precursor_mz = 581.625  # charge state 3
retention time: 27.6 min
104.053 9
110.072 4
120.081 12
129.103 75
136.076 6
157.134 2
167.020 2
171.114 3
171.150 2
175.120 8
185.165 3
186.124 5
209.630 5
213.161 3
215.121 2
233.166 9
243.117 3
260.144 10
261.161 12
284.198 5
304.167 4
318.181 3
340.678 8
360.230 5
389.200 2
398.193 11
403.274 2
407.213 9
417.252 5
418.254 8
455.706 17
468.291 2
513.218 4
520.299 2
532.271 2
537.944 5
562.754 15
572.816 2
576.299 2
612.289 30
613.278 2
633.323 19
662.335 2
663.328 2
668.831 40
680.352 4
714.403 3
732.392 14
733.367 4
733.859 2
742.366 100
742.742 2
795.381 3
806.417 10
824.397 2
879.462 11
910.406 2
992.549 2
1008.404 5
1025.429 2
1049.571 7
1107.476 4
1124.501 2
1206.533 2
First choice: MKFLVVDDDFDSRR
Conf.: 99%
Mods: none
Chemical formula: C76H119N21O24S
Calculated mass: 1741.8458 Da
Explained intensity: 66%
From protein: Response regulator (DVU_1427, Q72C57)
Residues: 1-14
Measured neutral mass: 1741.853 Da
Residues the ladder does not order: F10-D11, S12-R13
Matched peaks:
mz,ion
742.366,y12^2
668.831,y11^2
612.289,y10^2
455.706,y7^2
562.754,y9^2
120.081,immonium F
261.161,internal-FL
398.193,y6^2
806.417,y13^2
260.144,b2
104.053,immonium M
407.213,b3
233.166,internal-FL-CO
418.254,y3
340.678,y5^2
175.120,y1
537.944,y13^3
209.630,y3^2
360.230,internal-FLV
1008.404,y8-NH3
1107.476,y9-NH3
680.352,y5
733.367,y12-H2O^2
513.218,y8^2
185.165,internal-LV-CO
795.381,y6
213.161,internal-LV
243.117,b2-NH3
389.200,b3-H2O
733.859,y12-NH3^2
1206.533,y10-NH3
910.406,y7
663.328,y5-NH3
1124.501,y9
1025.429,y8
520.299,b4
662.335,y5-H2O

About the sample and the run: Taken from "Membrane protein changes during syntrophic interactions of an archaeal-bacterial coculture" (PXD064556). Species in the dataset: Nitratidesulfovibrio vulgaris str. Hildenborough and Methanococcus maripaludis S2. Conditions of this sample: material: whole cells; medium: CCMA medium, anaerobic, 37 °C; time: stationary phase. Proteins were subjected to digestion with trypsin. Spectra were acquired by HCD fragmentation; the instrument was Orbitrap Exploris 480.